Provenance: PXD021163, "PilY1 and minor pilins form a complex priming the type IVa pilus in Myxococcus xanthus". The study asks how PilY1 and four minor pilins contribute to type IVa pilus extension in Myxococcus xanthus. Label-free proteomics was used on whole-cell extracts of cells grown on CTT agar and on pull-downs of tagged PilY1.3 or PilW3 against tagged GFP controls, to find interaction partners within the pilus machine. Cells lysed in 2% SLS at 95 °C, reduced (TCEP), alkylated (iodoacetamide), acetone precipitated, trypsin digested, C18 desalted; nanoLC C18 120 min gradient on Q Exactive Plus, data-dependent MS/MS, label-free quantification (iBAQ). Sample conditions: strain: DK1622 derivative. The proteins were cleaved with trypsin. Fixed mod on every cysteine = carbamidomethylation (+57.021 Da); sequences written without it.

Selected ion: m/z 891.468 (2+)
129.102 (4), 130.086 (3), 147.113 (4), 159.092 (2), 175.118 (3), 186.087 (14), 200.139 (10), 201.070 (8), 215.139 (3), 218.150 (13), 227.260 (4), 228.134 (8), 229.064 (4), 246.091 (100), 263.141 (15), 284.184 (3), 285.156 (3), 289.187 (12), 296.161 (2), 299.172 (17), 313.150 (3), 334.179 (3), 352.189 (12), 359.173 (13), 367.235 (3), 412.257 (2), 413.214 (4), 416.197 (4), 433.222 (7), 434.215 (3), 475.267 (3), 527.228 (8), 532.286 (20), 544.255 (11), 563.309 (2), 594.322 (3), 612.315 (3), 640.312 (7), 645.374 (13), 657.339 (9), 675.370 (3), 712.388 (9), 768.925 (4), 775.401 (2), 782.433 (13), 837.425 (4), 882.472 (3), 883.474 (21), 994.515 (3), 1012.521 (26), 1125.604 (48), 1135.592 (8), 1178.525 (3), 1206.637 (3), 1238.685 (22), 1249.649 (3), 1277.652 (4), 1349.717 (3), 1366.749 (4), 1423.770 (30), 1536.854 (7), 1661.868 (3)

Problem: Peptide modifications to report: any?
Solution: No modification to report.

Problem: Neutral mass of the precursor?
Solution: 1780.921 Da, found by subtracting 1.00728 from the m/z and multiplying the difference by 2.

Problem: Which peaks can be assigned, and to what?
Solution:
y1 147.113
y2 218.150
y3 289.187
y4 475.267
y5 532.286
y6 645.374
y7 782.433
y8 883.474
y9 1012.521
y10 1125.604
y10(2+) 563.309
y11 1238.685
y12 1366.749
y13 1423.770
y13(2+) 712.388
y14 1536.854
y14(2+) 768.925
b2 246.091
b3 359.173
b4 416.197
b5 544.255
b6 657.339
y1-18 129.102
y1-17 130.086
y2-18 200.139
y9-18 994.515
y12-17 1349.717
y12-17(2+) 675.370
b2-17 229.064
b5-17 527.228
b6-17 640.312
parent-18(2+) 882.472
internal GQ 186.087
internal NI 228.134
internal NIG 285.156
internal IGQ 299.172
internal IGQI 412.257
internal NIGQ 413.214
immonium W 159.092

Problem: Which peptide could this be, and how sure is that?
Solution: MNIGQILETHLGWAAK
ID confidence: 0.99

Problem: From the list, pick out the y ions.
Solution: y1, y2, y3, y4, y5, y6, y7, y8, y9, y10, y11, y12, y13 and y14.

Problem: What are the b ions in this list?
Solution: b2, b3, b4, b5 and b6.

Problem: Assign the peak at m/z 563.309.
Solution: The peak at m/z 563.309 is assigned to y10(2+), which represents the last 10 residues (LETHLGWAAK), charge 2+.

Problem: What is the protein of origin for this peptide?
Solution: DNA-directed RNA polymerase subunit beta (rpoB, Q1D7U3), residues 1148 to 1163.